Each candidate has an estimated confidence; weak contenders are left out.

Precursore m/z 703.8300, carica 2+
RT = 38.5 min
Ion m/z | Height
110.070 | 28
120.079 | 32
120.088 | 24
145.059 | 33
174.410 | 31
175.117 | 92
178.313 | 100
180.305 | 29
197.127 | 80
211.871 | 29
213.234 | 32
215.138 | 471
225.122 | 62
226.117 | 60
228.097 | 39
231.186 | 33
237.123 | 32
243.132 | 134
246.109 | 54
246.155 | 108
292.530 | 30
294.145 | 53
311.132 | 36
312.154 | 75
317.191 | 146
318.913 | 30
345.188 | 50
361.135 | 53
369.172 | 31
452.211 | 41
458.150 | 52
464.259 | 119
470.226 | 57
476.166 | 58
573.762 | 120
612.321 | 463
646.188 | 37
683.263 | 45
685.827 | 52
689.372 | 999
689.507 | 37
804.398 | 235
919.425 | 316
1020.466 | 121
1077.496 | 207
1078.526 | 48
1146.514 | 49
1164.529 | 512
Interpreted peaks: 175.117 is y1; 246.155 is y2; 317.191 is y3; 464.259 is y4; 689.372 is y6; 345.188 is y6^2+; 804.398 is y7; 919.425 is y8; 1020.466 is y9; 1077.496 is y10; 1164.529 is y11; 243.132 is b2; 1146.514 is y11-18; 573.762 is y11-18^2+; 225.122 is b2-18; 312.154 is b3-18; 369.172 is b4-18; 470.226 is b5-18; 215.138 is a2; 145.059 is int(SG); 226.117 is int(PQ); 228.097 is int(SGT-18); 246.109 is int(SGT); 361.135 is int(SGTD); 120.079 is Imm-F
Hits:
* ELSGTDDPQFAAR: 99%
Chemical formula: C59H91N17O23 | Share of listed intensity explained: 75% | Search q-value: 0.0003 | Observed mass: 1405.645 Da | Order taken from the database: E1-L2, P8-Q9

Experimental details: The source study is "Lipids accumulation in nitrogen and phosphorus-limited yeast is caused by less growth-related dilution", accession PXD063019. The study's record names Yarrowia lipolytica and Rhodotorula toruloides. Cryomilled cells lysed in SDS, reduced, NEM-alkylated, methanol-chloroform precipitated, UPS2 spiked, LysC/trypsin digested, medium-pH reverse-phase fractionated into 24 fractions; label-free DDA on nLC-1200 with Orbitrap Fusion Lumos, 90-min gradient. Sample details: strain: IFO0880; material: cells; method: label-free data-dependent acquisition, Orbitrap Fusion Lumos. Proteolytic enzyme: trypsin. Fragmentation used: HCD.